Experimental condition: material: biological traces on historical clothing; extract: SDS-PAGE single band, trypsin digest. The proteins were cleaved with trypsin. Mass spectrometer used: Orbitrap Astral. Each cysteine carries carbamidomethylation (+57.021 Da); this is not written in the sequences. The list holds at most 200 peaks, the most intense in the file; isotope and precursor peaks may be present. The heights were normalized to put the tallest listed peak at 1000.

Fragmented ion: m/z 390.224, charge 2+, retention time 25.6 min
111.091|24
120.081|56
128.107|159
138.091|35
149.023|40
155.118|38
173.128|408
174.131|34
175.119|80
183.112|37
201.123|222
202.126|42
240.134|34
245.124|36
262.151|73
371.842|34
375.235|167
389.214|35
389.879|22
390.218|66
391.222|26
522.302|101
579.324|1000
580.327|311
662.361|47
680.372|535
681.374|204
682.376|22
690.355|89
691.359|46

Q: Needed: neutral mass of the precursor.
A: It is 778.433 Da, since (m/z − 1.00728) × 2 gives that value.

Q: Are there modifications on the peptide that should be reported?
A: Modifications to report: none.

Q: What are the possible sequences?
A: VTGFISR
Reliability: very strong

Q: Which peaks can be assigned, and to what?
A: y1 at 175.119; y2 at 262.151; y3 at 375.235; y4 at 522.302; y5 at 579.324; y6 at 680.372; b2 at 201.123; y2-NH3 at 245.124; y6-H2O at 662.361; b2-H2O at 183.112; b3-H2O at 240.134; a2 at 173.128; Imm-F at 120.081; a2 iso1 at 174.131; b2 iso1 at 202.126; y5 iso1 at 580.327; y6 iso1 at 681.374; y6 iso2 at 682.376